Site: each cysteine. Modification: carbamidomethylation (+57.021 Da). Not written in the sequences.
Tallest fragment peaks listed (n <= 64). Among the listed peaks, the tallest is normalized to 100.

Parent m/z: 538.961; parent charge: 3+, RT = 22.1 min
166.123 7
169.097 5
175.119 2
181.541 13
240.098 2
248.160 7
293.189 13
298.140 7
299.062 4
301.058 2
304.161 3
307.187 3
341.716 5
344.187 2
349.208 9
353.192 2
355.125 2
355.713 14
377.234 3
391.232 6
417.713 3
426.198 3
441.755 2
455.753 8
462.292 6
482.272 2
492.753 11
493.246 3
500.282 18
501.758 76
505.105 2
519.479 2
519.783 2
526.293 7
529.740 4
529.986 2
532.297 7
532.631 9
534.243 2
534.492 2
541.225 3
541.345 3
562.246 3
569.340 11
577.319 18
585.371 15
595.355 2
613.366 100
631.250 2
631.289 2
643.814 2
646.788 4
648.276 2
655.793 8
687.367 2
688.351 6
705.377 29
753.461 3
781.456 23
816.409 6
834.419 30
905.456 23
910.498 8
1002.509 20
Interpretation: LRETLPAEQDLTTK
Confidence: 99%
Could also be: none
PTMs: none
Explained intensity: 78%
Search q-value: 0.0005
Precursor neutral mass: 1613.861 Da
Peptide ends: one end was not made by the enzyme
Fragment matches:
166.123 7 n/a
169.097 5 internal PA
175.119 2 n/a
181.541 13 n/a
240.098 2 n/a
248.160 7 y_2
293.189 13 n/a
298.140 7 internal PAE
299.062 4 n/a
301.058 2 n/a
304.161 3 n/a
307.187 3 b_5(2+)
341.716 5 n/a
344.187 2 y_6-18(2+)
349.208 9 y_3
353.192 2 y_6(2+)
355.125 2 n/a
355.713 14 b_6(2+)
377.234 3 n/a
391.232 6 b_7(2+)
417.713 3 y_7(2+)
426.198 3 internal PAEQ
441.755 2 n/a
455.753 8 b_8(2+)
462.292 6 y_4
482.272 2 b_4-18
492.753 11 y_9-18(2+)
493.246 3 y_9-17(2+)
500.282 18 b_4
501.758 76 y_9(2+)
505.105 2 n/a
519.479 2 n/a
519.783 2 b_9(2+)
526.293 7 n/a
529.740 4 n/a
529.986 2 n/a
532.297 7 n/a
532.631 9 n/a
534.243 2 n/a
534.492 2 n/a
541.225 3 internal PAEQD
541.345 3 n/a
562.246 3 n/a
569.340 11 n/a
577.319 18 y_5
585.371 15 a_5
595.355 2 b_5-18
613.366 100 b_5
631.250 2 n/a
631.289 2 n/a
643.814 2 n/a
646.788 4 n/a
648.276 2 n/a
655.793 8 n/a
687.367 2 y_6-18
688.351 6 y_6-17
705.377 29 y_6
753.461 3 a_7
781.456 23 b_7
816.409 6 y_7-18
834.419 30 y_7
905.456 23 y_8
910.498 8 b_8
1002.509 20 y_9

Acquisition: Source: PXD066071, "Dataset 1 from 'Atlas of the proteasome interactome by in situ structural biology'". The sample material stems from Homo sapiens. Conditions of this sample: treatment: in situ SDA crosslinking with UV; fraction: SEC fraction 8. Digestion protease: trypsin. The mass spectrometer used for acquisition was Orbitrap Eclipse.